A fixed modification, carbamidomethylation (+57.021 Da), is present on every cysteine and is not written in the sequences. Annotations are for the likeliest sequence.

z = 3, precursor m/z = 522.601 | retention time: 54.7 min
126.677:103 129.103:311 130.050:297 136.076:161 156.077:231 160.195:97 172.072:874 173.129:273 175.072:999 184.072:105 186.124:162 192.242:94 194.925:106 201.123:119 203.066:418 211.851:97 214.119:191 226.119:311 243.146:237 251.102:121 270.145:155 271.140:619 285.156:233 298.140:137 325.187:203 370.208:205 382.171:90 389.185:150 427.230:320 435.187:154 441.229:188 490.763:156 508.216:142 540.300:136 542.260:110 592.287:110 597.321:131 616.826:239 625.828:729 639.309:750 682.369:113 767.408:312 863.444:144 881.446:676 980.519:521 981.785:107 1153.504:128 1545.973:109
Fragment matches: 427.230 = y4 | 214.119 = y4++ | 542.260 = y5 | 639.309 = y6 | 767.408 = y7 | 881.446 = y8 | 441.229 = y8++ | 980.519 = y9 | 490.763 = y9++ | 540.300 = y10++ | 597.321 = y11++ | 625.828 = y12++ | 682.369 = y13++ | 203.066 = b2 | 863.444 = y8-H2O | 616.826 = y12-H2O++ | 298.140 = b3-H2O | 175.072 = a2 | 172.072 = int(GN) | 173.129 = int(SI-CO) | 201.123 = int(SI) | 243.146 = int(NK) | 271.140 = int(GNV) | 285.156 = int(IGN) | 370.208 = int(GNVV) | 508.216 = int(PDHGT)
Call: DSIGNVVNKPDHGTL 0.99
Modified residues: none
Explained intensity: 73%
Bonds covered: 10 of 14
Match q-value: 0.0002
Protein: GTP-binding protein 1 (LOC113504522, A0A7E5WPH0)
Precursor neutral mass: 1564.781 Da
Order not fixed by the main ion series: D1-S2, H12-L15

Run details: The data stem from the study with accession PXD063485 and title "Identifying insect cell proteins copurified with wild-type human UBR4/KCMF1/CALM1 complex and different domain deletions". Biological source: Trichoplusia ni. Human UBR4/KCMF1/CALM1 E4 ubiquitin ligase complexes (wild type and deletions of the KCMF1 ZZ-DZB domain, the UBR4 BS2 domain or the UBR4 UBL domain) were purified from insect cells. LC-MS identified insect proteins that copurify with the complexes, looking for proteins lost on domain deletion. Digests with three proteases were used to map the native N-termini of the copurified proteins. Each run is a combined search result covering several complex variants. Complexes overexpressed in High Five cells, purified by HisTrap and size-exclusion chromatography; in-solution urea denaturation, DTT/IAA, digestion with trypsin, LysC or AspN (semi-specific N-terminal search); Orbitrap Exploris 480. Conditions of this sample: strain: High Five cells; material: purified recombinant human UBR4/KCMF1/CALM1 complex with copurified insect proteins; extract: HisTrap affinity and size-exclusion purification. Enzyme: Asp-N. Peptides were fragmented with HCD and the spectra were recorded on Orbitrap Exploris 480.